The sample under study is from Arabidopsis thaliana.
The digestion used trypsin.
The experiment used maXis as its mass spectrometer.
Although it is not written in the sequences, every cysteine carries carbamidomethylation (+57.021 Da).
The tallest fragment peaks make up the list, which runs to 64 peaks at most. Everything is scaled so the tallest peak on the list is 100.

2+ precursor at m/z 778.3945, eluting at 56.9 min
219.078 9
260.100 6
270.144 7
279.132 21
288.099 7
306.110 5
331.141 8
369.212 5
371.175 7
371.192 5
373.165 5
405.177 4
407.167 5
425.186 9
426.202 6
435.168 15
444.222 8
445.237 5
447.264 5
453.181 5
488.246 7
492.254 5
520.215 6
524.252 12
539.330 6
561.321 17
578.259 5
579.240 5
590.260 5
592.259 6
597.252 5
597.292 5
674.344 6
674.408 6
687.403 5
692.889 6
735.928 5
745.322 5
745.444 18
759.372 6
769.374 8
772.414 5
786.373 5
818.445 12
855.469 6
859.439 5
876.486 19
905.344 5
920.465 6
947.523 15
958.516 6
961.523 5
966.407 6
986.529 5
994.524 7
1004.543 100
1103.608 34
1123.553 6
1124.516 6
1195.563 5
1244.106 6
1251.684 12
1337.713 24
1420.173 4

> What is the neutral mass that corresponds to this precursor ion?
With 1.00728 as the proton mass, (m/z − 1.00728) × 2 = 1554.774 Da.

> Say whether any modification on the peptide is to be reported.
Yes. Modification list: oxidation on M1.

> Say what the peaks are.
y5 = 561.321; y6 = 674.408; y7 = 745.444; y8 = 876.486; y9 = 947.523; y10 = 1004.543; y11 = 1103.608; y13 = 1337.713; b2 = 219.078; b3 = 306.110; b4 = 453.181; y10-H2O = 986.529; b3-H2O = 288.099; b4-H2O = 435.168; b5-CH4SO = 488.246; a4 = 425.186; int(GAMA) = 331.141

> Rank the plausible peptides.
M[Oxidation]ASFVGAMAISDLVK [0.99]

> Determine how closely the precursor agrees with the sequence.
From the calculated m/z, 778.3966, an error of -2.7 ppm follows.

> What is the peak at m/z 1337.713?
m/z: 1337.713 | Ion: y13 | Description: the last 13 residues (SFVGAMAISDLVK), charge 1+